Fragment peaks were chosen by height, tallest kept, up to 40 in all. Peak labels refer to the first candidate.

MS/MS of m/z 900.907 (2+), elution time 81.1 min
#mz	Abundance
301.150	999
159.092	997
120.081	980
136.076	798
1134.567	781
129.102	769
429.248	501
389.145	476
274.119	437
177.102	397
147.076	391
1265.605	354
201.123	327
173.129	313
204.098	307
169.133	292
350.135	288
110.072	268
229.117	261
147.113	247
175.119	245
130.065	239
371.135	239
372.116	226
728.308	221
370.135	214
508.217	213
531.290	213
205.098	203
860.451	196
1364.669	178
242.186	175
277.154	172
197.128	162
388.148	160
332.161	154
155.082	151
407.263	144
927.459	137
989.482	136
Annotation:
147.11: y1
407.26: y3
1134.57: y10
1265.61: y11
274.12: b2
389.15: b3
129.10: y1-H2O
242.19: y2-H2O
371.14: b3-H2O
350.14: internal-SDF
120.08: immonium F
159.09: immonium W
First choice: WSDFMPESEVADFIK
Certainty: very likely
Elemental formula: C83H117N17O26S | Calculated mass: 1799.8076 Da | Matched intensity: 42% | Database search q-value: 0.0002 | From protein: Eukaryotic translation initiation factor 4G1, isoform B (eIF4G1, A8DZ29) | Species: Drosophila melanogaster | Precursor neutral mass: 1799.799 Da

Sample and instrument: Sample species: Drosophila melanogaster. Protease: trypsin. Data were collected with HCD fragmentation on Q Exactive.